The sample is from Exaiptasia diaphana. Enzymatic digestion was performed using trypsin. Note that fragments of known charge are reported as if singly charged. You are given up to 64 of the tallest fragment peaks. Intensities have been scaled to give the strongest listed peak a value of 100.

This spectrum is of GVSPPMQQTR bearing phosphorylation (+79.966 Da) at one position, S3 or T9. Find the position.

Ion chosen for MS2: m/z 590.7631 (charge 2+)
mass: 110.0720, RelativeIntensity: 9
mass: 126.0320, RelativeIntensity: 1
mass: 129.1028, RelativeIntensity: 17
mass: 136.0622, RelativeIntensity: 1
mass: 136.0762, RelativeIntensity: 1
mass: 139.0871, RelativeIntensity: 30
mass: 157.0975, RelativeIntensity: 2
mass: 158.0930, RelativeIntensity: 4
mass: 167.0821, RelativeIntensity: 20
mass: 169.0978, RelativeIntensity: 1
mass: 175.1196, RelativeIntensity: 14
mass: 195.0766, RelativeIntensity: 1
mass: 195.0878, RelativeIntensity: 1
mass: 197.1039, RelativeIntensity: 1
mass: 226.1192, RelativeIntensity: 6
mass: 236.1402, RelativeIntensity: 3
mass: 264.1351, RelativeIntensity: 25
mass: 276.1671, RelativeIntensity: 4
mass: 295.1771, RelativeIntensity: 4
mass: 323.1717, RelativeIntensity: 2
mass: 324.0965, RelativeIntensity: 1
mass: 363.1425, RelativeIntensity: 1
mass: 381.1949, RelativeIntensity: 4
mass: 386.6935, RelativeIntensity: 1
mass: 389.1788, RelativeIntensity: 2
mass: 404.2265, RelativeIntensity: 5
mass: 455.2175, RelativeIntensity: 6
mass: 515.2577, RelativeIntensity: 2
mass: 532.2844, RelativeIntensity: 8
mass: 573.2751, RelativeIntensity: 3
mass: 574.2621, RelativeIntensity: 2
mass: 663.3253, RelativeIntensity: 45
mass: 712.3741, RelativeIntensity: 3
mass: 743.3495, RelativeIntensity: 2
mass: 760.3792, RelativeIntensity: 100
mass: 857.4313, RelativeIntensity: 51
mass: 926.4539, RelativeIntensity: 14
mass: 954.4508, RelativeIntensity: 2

The modification must be on S3, not on T9, to fit y5 at 663.3253, y6 at 760.3792 and y7 at 857.4313. It sits on S3: GVS[Phospho]PPMQQTR.

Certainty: 0.99
Assigned peaks:
a2	129.10
b2-H2O	139.09
b2	157.10
y1-NH3	158.09
y1	175.12
b3-H3PO4	226.12
y2	276.17
b4-H3PO4	323.17
b3	324.10
y3	404.23
y4-NH3	515.26
y4	532.28
y5	663.33
y6-NH3	743.35
y6	760.38
y7	857.43
y8-H3PO4	926.45